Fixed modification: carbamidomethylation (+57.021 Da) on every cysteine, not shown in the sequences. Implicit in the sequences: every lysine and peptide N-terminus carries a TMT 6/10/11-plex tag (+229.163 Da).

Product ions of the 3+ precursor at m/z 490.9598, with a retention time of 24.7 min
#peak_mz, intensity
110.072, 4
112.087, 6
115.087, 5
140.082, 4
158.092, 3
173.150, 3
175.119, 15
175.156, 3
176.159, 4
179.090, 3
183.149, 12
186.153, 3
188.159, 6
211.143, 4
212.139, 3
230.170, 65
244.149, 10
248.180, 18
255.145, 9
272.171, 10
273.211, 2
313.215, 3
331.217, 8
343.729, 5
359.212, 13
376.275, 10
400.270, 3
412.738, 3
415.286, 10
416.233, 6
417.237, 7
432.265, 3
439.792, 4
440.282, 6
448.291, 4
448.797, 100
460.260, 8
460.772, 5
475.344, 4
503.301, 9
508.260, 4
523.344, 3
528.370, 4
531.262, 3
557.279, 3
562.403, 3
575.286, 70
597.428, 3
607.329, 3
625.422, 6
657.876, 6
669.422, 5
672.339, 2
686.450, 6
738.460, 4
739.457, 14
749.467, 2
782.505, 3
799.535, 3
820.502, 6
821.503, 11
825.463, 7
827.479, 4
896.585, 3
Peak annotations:
ion	m/z
y(1)	175.119
y(2)	272.171
y(4)	686.450
y(4)++	343.729
y(5)	799.535
y(5)++	400.270
y(6)	896.585
y(6)++	448.797
b(1)	359.212
b(2)	460.260
b(3)	575.286
b(4)	672.339
y(1)-NH3	158.092
y(2)-NH3	255.145
y(4)-NH3	669.422
y(5)-NH3	782.505
y(6)-NH3++	440.282
b(3)-H2O	557.279
a(1)	331.217
a(2)	432.265
int PL-CO	183.149
int PL	211.143
int GK	415.286
int LGK	528.370
int PLGK	625.422
imm(R-NH3)	112.087
cleaved tag	230.170
Call: ETDPLGKPR (secure, 99%)
Mods: only the fixed ones
Chemical formula: C59[13C]8H113N15[15N]2O19
Bond coverage: 7 of 8
From protein: Target of Nesh-SH3 (ABI3BP, Q7Z7G0)
Protein's organism: Homo sapiens

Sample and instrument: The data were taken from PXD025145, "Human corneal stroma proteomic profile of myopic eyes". Biological source: Homo sapiens. Cross-sectional case-control study comparing the corneal stroma proteome of eyes with low versus high myopia, using lenticules removed during small incision lenticule extraction surgery. Nine eyes per group were pooled into three mixtures per group, labelled with TMT and analysed together in one multiplex split into fractions; key proteins were validated by PRM. The sample: run type: fraction series; material: corneal stroma tissue (surgical lenticule); clinical group: myopia; tmt channels: low myopia (3 pools) and high myopia (3 pools); fraction: fraction 5. Proteins were proteolysed with trypsin. Fragmentation by HCD; spectra measured on Q Exactive.